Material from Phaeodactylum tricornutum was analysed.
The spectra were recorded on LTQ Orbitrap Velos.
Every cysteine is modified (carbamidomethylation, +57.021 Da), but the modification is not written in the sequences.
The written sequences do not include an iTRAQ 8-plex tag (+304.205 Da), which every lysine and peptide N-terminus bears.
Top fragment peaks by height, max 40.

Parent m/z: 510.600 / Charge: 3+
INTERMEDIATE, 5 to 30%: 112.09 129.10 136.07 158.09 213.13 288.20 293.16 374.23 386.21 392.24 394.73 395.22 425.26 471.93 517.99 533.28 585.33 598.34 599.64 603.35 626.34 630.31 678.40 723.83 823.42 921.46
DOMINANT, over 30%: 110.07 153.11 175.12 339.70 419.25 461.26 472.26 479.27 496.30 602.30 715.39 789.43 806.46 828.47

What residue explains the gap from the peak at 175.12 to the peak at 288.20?
The observed gap, 113.08, agrees with the residue mass of leucine or isoleucine (L/I), 113.08.

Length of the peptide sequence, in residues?
A total of 10 residues.

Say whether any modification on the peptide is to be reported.
Yes, the peptide has phosphorylation on S5.

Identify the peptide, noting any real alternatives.
SSFQS[Phospho]LAHLR
P(correct): 0.90

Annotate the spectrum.
Imm-H = 110.07 | Imm-R-NH3 = 112.09 | y1-NH3 = 158.09 | y1 = 175.12 | y3++ = 213.13 | y2 = 288.20 | y6-H3PO4++ = 339.70 | b1 = 392.24 | y3 = 425.26 | b2-H2O = 461.26 | b2 = 479.27 | y4 = 496.30 | a3 = 598.34 | b3 = 626.34 | y6-H3PO4 = 678.40 | y7-H3PO4 = 806.46 | b5-H3PO4 = 823.42